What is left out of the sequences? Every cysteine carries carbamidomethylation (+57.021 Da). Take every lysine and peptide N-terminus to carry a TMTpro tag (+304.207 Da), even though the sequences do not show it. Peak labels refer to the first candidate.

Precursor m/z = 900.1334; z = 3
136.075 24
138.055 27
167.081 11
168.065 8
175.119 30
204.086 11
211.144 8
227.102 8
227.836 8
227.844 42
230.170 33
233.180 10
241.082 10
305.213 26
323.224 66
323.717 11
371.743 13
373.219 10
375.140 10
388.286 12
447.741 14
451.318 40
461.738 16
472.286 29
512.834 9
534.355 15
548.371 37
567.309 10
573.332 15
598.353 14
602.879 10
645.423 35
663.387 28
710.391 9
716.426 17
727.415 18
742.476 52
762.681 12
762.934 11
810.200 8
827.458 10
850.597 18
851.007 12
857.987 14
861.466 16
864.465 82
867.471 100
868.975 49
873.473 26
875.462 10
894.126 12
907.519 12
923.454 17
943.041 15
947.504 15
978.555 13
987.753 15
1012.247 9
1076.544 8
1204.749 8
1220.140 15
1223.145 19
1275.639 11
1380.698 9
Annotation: p-H3PO4+++ = 867.471, y8 = 864.465, b10-H3PO4++ = 868.975, y1 = 175.119, y4 = 472.286, b6++ = 663.387, intact tag = 305.213, b2 = 850.597, b7++ = 727.415, y5 = 573.332, y9-H3PO4 = 947.504, p-H2O+++ = 894.126, b8++ = 762.934, y12-H3PO4 = 1275.639, b9++ = 827.458, b4++ = 512.834, y6 = 710.391, y10-H3PO4 = 1076.544
Best match: KLSSWDQAET(ph)PGHTPSLR, 99%
Modifications: phosphorylation on T10 | Molecular formula: C103[13C]14H187N28[15N]4O38P | Calculated mass: 2697.3773 Da | Error: +0.4 ppm | Matched intensity: 37% | Protein match: Splicing factor 3B subunit 1 (SF3B1, O75533) | Position in protein: 214-231 | Taxon: Homo sapiens | Measured neutral mass: 2697.378 Da

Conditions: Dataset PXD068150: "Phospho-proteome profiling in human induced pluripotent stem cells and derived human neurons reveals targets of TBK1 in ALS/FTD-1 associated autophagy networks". The sample material stems from Homo sapiens. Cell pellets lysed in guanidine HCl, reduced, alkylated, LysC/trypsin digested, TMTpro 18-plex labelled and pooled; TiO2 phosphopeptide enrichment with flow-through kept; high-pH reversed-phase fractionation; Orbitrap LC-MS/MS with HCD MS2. The enzyme used for digestion was trypsin. Fragmentation was done with HCD.